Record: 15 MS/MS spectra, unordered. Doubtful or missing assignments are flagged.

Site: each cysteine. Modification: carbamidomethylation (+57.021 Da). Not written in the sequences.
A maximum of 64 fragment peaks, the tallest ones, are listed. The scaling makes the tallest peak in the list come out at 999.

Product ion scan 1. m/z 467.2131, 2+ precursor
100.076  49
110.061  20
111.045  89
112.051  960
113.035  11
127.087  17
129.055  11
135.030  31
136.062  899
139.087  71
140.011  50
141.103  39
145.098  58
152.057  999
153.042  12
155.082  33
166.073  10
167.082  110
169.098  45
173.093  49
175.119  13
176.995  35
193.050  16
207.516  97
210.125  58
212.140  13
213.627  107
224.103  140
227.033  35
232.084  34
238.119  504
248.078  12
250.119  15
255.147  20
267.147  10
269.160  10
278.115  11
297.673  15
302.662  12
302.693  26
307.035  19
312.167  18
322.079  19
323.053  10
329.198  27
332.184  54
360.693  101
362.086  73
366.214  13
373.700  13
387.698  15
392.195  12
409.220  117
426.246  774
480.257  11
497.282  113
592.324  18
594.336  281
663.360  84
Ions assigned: y4 426.246; y6 594.336; y4-17 409.220; y5 497.282; y4^2+ 213.627; y7-98 663.360; a2 145.098; y7-98^2+ 332.184; b2 173.093; b2-18 155.082; y3 329.198; y2-17 255.147; b3-18 322.079; y3-17 312.167; y6^2+ 297.673; y1 175.119; y5-17 480.257
Proposed sequence: ATS(+79.97)PAPGPR - 0.99

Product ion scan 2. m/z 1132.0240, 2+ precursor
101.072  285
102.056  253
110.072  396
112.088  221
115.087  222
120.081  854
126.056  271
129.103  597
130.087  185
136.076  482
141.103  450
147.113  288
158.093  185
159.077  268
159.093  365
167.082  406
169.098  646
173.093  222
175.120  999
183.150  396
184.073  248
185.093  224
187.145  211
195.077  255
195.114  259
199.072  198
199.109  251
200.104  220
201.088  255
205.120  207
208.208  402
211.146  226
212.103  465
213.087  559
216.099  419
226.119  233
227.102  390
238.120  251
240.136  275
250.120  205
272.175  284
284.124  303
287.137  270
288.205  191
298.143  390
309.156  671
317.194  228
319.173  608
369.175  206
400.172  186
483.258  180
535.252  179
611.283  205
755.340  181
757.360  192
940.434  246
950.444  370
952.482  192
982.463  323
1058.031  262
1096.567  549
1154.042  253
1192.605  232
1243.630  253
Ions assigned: y1 175.120; imm F 120.081; y10 1096.567; imm E 102.056; y11 1243.630; imm R-17 112.088; a2 187.145; y1-17 158.093; y4-17 483.258
Proposed sequence: TISEDDEMVFPGIEEAPLDR - 0.60

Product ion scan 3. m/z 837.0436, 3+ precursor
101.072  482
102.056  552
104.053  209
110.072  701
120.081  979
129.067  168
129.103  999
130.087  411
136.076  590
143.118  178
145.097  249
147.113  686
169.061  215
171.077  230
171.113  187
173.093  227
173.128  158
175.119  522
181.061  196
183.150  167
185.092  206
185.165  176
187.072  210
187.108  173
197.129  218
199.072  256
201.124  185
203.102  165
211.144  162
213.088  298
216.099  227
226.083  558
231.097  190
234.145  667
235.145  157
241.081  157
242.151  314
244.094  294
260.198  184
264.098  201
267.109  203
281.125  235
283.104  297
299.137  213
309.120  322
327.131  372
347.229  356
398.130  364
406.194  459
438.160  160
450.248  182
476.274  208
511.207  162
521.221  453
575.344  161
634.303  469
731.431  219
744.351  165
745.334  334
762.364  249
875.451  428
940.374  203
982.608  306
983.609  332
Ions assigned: y1-18 129.103; imm H 110.072; y1 147.113; y2 234.145; imm Y 136.076; a1 102.056; imm Q 101.072; y6 634.303; y4 406.194; y5 521.221; y8 875.451; y1-17 130.087; b4-18 398.130; y7-17 745.334; b3-18 283.104; y7 762.364; b2-18 169.061; b2 187.072; imm M 104.053; b8-18 940.374; y7-18 744.351
Proposed sequence: EGNDLYHEMQETSVIQLDGDSK at M+1 - 0.90

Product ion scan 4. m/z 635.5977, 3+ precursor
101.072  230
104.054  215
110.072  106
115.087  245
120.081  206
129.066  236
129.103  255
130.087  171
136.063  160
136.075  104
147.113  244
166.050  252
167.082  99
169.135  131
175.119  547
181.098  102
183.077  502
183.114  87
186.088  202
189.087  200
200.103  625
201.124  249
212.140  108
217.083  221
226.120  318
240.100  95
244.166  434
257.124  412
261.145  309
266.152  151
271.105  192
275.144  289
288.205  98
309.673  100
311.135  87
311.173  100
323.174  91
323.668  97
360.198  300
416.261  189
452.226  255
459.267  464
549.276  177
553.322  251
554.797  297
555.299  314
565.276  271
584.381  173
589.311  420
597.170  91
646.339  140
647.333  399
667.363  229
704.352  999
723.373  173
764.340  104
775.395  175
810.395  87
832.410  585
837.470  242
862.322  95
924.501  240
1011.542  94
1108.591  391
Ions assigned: y7 704.352; y9 832.410; y1 175.119; y4 459.267; y6 647.333; y3 360.198; imm M 104.054; internal-GAG 186.088; y8 775.395; internal-PPA 266.152; b8-98 862.322; b5-98 597.170
Proposed sequence: S(+79.97)MTNT(+79.97)PPALGAGGMVNAR - 0.70; else SMT(+79.97)NT(+79.97)PPALGAGGMVNAR - 0.20; else S(+79.97)MT(+79.97)NTPPALGAGGMVNAR - 0.05

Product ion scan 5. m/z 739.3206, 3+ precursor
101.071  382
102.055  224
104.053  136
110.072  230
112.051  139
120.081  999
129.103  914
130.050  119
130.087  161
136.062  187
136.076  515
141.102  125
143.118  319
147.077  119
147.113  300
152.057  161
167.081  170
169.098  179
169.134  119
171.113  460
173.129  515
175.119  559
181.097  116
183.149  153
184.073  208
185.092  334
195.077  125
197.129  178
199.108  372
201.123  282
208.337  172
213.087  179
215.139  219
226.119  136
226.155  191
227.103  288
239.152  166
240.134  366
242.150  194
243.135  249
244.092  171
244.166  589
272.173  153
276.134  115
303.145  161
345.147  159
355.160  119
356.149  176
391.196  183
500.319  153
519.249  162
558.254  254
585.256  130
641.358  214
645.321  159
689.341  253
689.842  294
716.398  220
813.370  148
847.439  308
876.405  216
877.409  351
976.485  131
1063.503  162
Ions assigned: imm F 120.081; y1-18 129.103; y2 244.166; imm Q 101.071; a2 185.092; y7 847.439; y1 147.113; b4-17^2+ 227.103; imm E 102.055; y6 716.398; y4-17^2+ 242.150; y2-18 226.155; b2 213.087; y1-17 130.087; y4 500.319; b7 813.370; imm M 104.053; b5 585.256; b2-18 195.077
Proposed sequence: DPEKDDINS(+79.97)FQMTDQKPK - 0.90

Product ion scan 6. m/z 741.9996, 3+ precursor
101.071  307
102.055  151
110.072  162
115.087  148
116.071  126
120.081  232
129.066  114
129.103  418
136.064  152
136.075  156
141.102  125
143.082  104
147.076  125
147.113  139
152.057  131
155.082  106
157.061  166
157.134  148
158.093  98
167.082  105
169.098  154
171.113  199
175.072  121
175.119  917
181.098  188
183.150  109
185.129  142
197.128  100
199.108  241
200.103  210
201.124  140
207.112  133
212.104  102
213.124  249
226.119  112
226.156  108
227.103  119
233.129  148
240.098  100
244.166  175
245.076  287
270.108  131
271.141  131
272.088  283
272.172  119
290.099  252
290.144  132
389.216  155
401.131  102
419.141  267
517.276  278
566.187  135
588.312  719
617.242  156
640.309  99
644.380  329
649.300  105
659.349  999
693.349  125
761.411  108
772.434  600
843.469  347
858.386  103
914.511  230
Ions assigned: y6 659.349; y1 175.119; y5 588.312; y7 772.434; y8 843.469; imm Q 101.071; internal-DE 245.076; b3-18 272.088; y4 517.276; b4 419.141; b3 290.099; internal-PT 199.108; y9 914.511; internal-QA 200.103; internal-PT-28 171.113; internal-PT-18 181.098; b2-18 157.061; b6 617.242; y3 389.216; imm E 102.055; internal-AL-28 157.134; internal-AA-28 115.087; internal-AL 185.129; internal-PTS(+79.97)AE 566.187; y2 290.144; internal-QAA 271.141; a2 147.076; b2 175.072; internal-EP 227.103; internal-AA 143.082; b4-18 401.131; y1-17 158.093
Proposed sequence: SSDEPTPTS(+79.97)AEQAALAAQVDR - 0.55; else SSDEPTPT(+79.97)SAEQAALAAQVDR - 0.25; else SSDEPT(+79.97)PTSAEQAALAAQVDR - 0.15

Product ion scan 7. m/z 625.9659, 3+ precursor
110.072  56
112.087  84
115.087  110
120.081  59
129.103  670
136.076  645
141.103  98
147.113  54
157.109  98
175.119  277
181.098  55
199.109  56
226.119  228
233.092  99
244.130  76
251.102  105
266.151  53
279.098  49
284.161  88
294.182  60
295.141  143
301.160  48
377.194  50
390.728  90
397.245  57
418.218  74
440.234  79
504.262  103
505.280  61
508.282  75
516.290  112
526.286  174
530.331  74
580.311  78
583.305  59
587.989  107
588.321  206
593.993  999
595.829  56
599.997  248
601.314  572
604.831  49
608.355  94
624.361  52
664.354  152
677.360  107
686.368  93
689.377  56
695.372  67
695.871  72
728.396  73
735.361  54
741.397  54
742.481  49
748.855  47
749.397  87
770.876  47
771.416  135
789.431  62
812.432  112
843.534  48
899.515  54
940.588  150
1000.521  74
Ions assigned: imm Y 136.076; y5 601.314; y1 175.119; a2 251.102; y4 504.262; y1-18 157.109; imm R-17 112.087; y5-18 583.305; y12^2+ 735.361; internal-YGR 377.194; y11-98^2+ 604.831; b2 279.098; y5^2+ 301.160
Proposed sequence: YDKYGRPLTT(+79.97)PPMTR - 0.75; else YDKYGRPLT(+79.97)TPPMTR - 0.25

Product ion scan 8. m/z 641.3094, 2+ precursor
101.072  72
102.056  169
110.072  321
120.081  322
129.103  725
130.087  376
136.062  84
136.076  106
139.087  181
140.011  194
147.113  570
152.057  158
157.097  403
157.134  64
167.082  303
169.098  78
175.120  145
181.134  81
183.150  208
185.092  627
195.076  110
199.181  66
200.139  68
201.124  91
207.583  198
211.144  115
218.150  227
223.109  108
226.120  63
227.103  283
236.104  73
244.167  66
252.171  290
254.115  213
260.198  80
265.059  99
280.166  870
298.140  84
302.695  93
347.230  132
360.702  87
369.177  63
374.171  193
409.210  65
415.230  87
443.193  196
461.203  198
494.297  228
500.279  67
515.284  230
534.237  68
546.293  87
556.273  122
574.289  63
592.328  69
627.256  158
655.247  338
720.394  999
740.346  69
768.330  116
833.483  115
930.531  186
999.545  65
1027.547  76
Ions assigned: y6 720.394; y1-18 129.103; b2 185.092; y1 147.113; a2 157.097; y1-17 130.087; imm F 120.081; b2-18 167.082; y4 494.297; b3-98 254.115; internal-PEFS 461.203; internal-PEF 374.171; y8 930.531; imm E 102.056; y3 347.230; y7 833.483; y6^2+ 360.702; y2 260.198; parent-98^2+ 592.328; y9-98^2+ 500.279; y9-98 999.545; internal-PEFSI 574.289
Proposed sequence: SPS(+79.97)PLPEFSIK - 0.95; else S(+79.97)PSPLPEFSIK - 0.05

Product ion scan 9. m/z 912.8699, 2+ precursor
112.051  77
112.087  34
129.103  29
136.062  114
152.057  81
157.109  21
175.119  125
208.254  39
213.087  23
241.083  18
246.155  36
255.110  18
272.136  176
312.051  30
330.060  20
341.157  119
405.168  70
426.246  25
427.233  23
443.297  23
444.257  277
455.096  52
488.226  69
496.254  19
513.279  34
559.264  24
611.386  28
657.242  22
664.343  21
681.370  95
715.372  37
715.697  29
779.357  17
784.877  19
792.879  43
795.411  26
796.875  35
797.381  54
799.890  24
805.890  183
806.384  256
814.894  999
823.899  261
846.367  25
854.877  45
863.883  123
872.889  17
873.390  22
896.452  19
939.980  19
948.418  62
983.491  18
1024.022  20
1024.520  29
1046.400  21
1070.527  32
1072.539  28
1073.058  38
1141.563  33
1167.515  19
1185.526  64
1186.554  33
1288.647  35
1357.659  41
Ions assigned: y4 444.257; b2 272.136; y1 175.119; parent-98^2+ 863.883; b3-98 341.157; y7-98 681.370; b4-98 488.226; b9-98 948.418; y2 246.155; y13-98 1288.647; imm R-17 112.087; y5-98 513.279; y12-98 1141.563; y11-98 1070.527; y8-98 795.411; y4-18 426.246; b5-98 559.264; y4-17 427.233; b5 657.242; y1-18 157.109; b9 1046.400; y9-98 896.452; y10-98 983.491; b2-17 255.110; y7 779.357
Proposed sequence: RDS(+79.97)FASSTNPAS(+79.97)PTAR - 0.99

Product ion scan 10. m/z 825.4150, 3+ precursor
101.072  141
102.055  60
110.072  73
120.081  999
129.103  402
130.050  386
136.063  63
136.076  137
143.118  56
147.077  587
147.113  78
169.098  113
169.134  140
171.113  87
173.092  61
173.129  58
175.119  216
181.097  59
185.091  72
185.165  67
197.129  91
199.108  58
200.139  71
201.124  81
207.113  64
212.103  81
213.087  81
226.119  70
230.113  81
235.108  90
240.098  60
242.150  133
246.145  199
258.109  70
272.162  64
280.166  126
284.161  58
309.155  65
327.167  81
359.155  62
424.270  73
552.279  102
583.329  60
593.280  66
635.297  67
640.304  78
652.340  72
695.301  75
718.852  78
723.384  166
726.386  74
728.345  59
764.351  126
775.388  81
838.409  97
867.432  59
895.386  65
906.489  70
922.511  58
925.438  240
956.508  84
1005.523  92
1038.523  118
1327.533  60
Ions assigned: a2 147.077; y8 925.438; y1 175.119; y6 723.384; imm Q 101.072; imm Y 136.076; y9 1038.523; y7 838.409; b3-18 258.109; internal-TLG 272.162
Proposed sequence: SSTPTTLGVIQT(+79.97)GLLSDYNGITR - 0.25; else S(+79.97)STPTTLGVIQTGLLSDYNGITR - 0.10; else SST(+79.97)PTTLGVIQTGLLSDYNGITR - 0.10; else SS(+79.97)TPTTLGVIQTGLLSDYNGITR - 0.05

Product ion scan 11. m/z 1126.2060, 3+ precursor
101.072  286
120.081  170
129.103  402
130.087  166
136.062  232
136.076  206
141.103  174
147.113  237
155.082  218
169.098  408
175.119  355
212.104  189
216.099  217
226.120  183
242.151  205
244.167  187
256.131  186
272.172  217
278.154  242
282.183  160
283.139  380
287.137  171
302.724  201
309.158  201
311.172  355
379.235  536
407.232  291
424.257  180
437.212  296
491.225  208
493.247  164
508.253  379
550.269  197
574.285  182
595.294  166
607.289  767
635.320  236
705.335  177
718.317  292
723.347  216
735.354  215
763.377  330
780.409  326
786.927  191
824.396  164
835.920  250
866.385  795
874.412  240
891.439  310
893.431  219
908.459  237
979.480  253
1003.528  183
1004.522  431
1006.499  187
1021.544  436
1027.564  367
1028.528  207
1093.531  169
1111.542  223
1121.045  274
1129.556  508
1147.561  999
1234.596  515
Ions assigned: y11 1147.561; y8 866.385; y6 607.289; y12 1234.596; y23^2+ 1129.556; b10-98 1021.544; internal-PA 169.098; y1-18 129.103; internal-PGQ 283.139; internal-PGPGQA 508.253; b3-98 311.172; b8-98 780.409; y7-17 718.317; a1 101.072; y23-17^2+ 1121.045; y9 979.480; y2 278.154; b9-98 908.459; y1 147.113; internal-PG 155.082; internal-SQ 216.099; y7 735.354; b2 242.151; internal-PGPG 309.158; y5 550.269; internal-GPG 212.104; internal-SPA 256.131; y11^2+ 574.285; b4-98 424.257; internal-PA-28 141.103; internal-QAS 287.137; y1-17 130.087; y4 493.247; internal-PAI 282.183
Proposed sequence: QLS(+79.97)IGNGQQIPGPGQASQTSLSPAIMQGGSQMK - 0.95

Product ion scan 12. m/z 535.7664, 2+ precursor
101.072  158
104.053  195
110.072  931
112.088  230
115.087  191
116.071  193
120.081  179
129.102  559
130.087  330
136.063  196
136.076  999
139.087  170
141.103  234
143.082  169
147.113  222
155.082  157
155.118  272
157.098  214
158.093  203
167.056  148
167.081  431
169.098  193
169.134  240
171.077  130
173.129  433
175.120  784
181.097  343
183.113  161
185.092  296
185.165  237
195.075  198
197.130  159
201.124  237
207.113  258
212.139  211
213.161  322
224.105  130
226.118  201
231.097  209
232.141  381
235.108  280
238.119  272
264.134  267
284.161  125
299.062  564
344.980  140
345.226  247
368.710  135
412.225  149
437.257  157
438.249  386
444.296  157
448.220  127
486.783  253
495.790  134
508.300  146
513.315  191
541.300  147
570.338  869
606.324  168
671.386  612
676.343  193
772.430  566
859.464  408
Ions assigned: y6-98 570.338; y1 175.120; y7-98 671.386; y8-98 772.430; a2 173.129; y9-98 859.464; y2 232.141; parent-98^2+ 486.783; y3 345.226; b2 201.124; imm R-17 112.088; y1-17 158.093; y5-98 513.315; b2-18 183.113; y4 444.296; b3-18 284.161
Proposed sequence: LSTTGS(+79.97)VLGR - 0.99

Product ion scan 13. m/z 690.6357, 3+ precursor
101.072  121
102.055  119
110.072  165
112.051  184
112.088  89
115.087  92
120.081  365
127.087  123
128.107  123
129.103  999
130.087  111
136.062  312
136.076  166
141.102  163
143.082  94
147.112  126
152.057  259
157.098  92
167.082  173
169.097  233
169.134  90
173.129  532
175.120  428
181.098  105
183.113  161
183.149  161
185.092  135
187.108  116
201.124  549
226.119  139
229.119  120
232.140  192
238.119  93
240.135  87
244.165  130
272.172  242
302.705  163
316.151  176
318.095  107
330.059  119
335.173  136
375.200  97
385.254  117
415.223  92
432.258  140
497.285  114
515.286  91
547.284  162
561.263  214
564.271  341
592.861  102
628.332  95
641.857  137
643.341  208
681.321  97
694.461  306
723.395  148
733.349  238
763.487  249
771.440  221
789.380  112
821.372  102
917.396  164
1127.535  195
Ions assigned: b2 201.124; a2 173.129; y1 175.120; y11-98^2+ 564.271; y7 733.349; y11-98 1127.535; y2 232.140; internal-TVD 316.151; y9-98 917.396; y5 547.284; b2-18 183.113; y4 432.258; imm E 102.055; internal-SDD 318.095; b4 415.223; imm R-17 112.088
Proposed sequence: VTVDISDDPIS(+79.97)DGEDTVGR - 0.99

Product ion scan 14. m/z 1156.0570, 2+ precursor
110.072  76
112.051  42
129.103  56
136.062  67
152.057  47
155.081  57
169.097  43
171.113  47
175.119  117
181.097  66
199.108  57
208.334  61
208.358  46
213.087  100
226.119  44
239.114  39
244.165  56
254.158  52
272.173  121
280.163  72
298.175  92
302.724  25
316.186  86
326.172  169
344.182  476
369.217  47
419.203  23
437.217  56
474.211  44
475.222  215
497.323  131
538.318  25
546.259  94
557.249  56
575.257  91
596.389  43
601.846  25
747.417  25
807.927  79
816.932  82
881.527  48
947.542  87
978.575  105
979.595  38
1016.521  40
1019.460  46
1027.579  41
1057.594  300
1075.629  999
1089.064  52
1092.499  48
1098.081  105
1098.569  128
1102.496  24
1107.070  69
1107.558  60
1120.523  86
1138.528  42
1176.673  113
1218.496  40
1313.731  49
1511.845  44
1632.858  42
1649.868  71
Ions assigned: y10 1075.629; b3 344.182; b4 475.222; b3-18 326.172; y4 497.323; y11 1176.673; y9 978.575; b2-18 213.087; b5 546.259; internal-TVP 298.175; a3 316.186; imm H 110.072; parent-98^2+ 1107.070; internal-PT-18 181.097; internal-PT 199.108; internal-PTHT 437.217; y1-18 129.103; y2 244.165; y12 1313.731; y8 881.527; internal-PT-28 171.113; y14 1511.845; y5 596.389; b11-98 1138.528; b11-18 1218.496; internal-TH 239.114; y10^2+ 538.318; y14-18^2+ 747.417
Proposed sequence: (+42.01)-STIMASS(+79.97)PTHTPPPSTVPRPK - 0.50; else (+42.01)-STIMASSPT(+79.97)HTPPPSTVPRPK - 0.30; else (+42.01)-STIMAS(+79.97)SPTHTPPPSTVPRPK - 0.20

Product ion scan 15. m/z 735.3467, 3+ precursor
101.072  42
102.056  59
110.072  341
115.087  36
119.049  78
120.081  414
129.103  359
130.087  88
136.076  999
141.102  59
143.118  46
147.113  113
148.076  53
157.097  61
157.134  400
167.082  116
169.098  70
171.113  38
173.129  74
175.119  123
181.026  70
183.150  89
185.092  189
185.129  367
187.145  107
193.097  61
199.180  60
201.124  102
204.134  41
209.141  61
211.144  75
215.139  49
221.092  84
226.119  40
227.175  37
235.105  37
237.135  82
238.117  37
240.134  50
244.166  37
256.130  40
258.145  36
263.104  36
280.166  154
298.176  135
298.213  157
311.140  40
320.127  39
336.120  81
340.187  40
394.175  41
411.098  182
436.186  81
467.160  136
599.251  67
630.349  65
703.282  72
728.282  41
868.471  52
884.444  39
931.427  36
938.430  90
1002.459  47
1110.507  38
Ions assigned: imm Y 136.076; imm F 120.081; y1-18 129.103; imm H 110.072; y1 147.113; y7 938.430; y1-17 130.087; b2 221.092; b3 336.120; y3 436.186; y4 599.251; a2 193.097; imm E 102.056; internal-PLE 340.187; internal-GDF 320.127; y9 1110.507; y2-18 258.145
Proposed sequence: YGDFYLVHVATPLEYCEK - 0.90

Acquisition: Origin (species): Neurospora crassa. Proteolysis was carried out with trypsin. Acquisition instrument: Q Exactive.